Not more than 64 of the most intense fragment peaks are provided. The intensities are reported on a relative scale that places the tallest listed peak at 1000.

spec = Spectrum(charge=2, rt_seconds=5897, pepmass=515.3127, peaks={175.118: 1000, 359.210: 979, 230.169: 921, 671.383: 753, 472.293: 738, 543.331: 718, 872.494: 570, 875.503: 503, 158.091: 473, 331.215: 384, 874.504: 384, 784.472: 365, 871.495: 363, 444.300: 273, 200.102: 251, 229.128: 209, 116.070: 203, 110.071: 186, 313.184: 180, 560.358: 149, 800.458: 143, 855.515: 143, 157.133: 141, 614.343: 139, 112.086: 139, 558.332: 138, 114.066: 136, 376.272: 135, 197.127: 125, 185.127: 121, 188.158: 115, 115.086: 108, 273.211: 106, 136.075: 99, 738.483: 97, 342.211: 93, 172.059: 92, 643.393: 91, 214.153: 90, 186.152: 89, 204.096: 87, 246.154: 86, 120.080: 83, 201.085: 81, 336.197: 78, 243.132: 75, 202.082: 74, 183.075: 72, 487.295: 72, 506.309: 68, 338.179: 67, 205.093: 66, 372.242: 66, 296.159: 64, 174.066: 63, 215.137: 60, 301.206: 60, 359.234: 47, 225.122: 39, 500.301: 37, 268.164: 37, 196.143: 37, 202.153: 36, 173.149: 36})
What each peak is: 175.118 [y1] | 246.154 [y2] | 359.234 [y3] | 487.295 [y4] | 558.332 [y5] | 359.210 [b1] | 472.293 [b2] | 543.331 [b3] | 671.383 [b4] | 784.472 [b5] | 855.515 [b6] | 158.091 [y1-NH3] | 229.128 [y2-NH3] | 342.211 [y3-NH3] | 331.215 [a1] | 444.300 [a2] | 643.393 [a4] | 506.309 [precursor-H2O++] | 157.133 [internal LA-CO] | 185.127 [internal LA] | 200.102 [internal AQ] | 313.184 [internal LAQ] | 112.086 [immonium R-NH3] | 230.169 [cleaved tag]
Candidates:
1. [TMT6plex]-ELAQLAR, probability 0.75
2. [TMT6plex]-EIAQLAR, probability 0.25
Mass alone cannot separate the I and L versions.
Precursor neutral mass: 1028.611 Da

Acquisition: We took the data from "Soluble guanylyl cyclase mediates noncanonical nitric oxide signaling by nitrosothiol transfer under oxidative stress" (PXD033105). The study covers Mus musculus and Rattus norvegicus. Proteolytic enzyme: trypsin. Acquired on Q Exactive HF.